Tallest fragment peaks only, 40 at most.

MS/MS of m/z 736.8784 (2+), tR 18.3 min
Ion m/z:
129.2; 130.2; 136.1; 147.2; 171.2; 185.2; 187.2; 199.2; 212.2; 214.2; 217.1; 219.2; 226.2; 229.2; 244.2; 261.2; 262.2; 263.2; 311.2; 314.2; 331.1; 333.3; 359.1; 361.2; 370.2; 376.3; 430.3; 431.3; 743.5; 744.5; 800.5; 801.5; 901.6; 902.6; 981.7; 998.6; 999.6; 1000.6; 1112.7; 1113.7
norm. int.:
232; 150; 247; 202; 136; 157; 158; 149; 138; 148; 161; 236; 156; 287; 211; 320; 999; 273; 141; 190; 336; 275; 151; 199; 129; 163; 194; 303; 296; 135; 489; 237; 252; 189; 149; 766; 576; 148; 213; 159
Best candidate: GGFVNPTGPSQGINK (secure)
Chemical formula: C64H101N19O21
Calculated monoisotopic mass: 1471.7419 Da
Precursor error: +0.2 ppm
Explained intensity: 60%
Cleavages seen: 9 of 14
Source protein: Formylglycine-generating enzyme (LOC409298, A0A7M7R3I2)
Location: 311-325
Neutral mass: 1471.742 Da
Order taken from the database: G1-F3, P9-Q11, G12-I13
Assignments:
- 129.2: y1-H2O
- 147.2: y1
- 244.2: b3-H2O or y2-NH3
- 261.2: y2
- 262.2: b3
- 333.3: a4
- 361.2: b4
- 431.3: y4
- 743.5: y7
- 744.5: y7 iso1
- 800.5: y8
- 801.5: y8 iso1
- 901.6: y9
- 981.7: y10-NH3
- 998.6: y10
- 999.6: y10 iso1
- 1112.7: y11
- 1113.7: y11 iso1

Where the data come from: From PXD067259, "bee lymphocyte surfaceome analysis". The origin of the sample is Apis mellifera. Hemolymph hemocytes pelleted, washed with EDTA-DPBS or EDTA-ABC, cell-surface shaving with trypsin 1 h at 37°C, supernatant further digested 16 h, Omix tip cleanup; nano LC (uPAC column) on Orbitrap Exploris 240, 60 min DDA shotgun. The proteins underwent trypsin digestion. The fragmentation method was HCD, and the measurements were made on Orbitrap Exploris 240. Fragment m/z values are accurate only to about 0.5.